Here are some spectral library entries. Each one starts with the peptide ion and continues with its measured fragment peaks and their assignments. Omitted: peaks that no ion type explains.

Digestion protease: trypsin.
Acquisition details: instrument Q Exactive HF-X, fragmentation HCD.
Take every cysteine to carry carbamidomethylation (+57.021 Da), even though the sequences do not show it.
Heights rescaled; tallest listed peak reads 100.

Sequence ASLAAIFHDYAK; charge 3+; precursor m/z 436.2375
110.0732 12 Imm-H
115.0884 15 int(AA-CO)
120.0827 39 Imm-F
129.1042 30 y1-H2O
130.0883 26 y1-NH3
131.0834 69 a2
143.0836 15 int(AA)
147.1149 41 y1
157.1358 69 int(LA-CO)
159.0788 53 b2
185.1311 59 int(LA)
201.1261 38 y2-NH3
218.1528 12 y2
254.1535 27 b3-H2O
256.1690 47 int(LAA)
272.1643 26 b3
343.2022 14 b4
381.2183 23 y3
390.6930 33 y6++
400.1680 17 int(FHD)
447.2359 34 y7++
482.7547 48 y8++
496.2469 31 y4
518.2739 61 y9++
633.3082 53 y5
780.3781 100 y6
893.4627 35 y7
964.5013 30 y8
1035.5387 21 y9
Certainty: 99%

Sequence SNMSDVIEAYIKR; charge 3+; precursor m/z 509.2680
104.0547 29 Imm-M
136.0778 14 Imm-Y
174.0899 14 a2
175.0740 65 int(SD-CO)
175.1215 33 y1
185.0585 31 b2-NH3
187.1103 20 int(DV-CO)
202.0851 100 b2
203.0691 38 int(SD)
215.1050 13 int(DV)
302.1389 31 int(SDV)
316.1006 24 b3-NH3
334.1109 25 int(MSD)
416.3025 16 y3
433.1801 12 int(MSDV)
446.7726 36 y7++
496.3080 20 y8++
553.8230 29 y9++
579.3701 31 y4
597.3383 49 y10++
650.4069 56 y5
662.8604 22 y11++
779.4514 96 y6
892.5377 59 y7
Certainty: 99%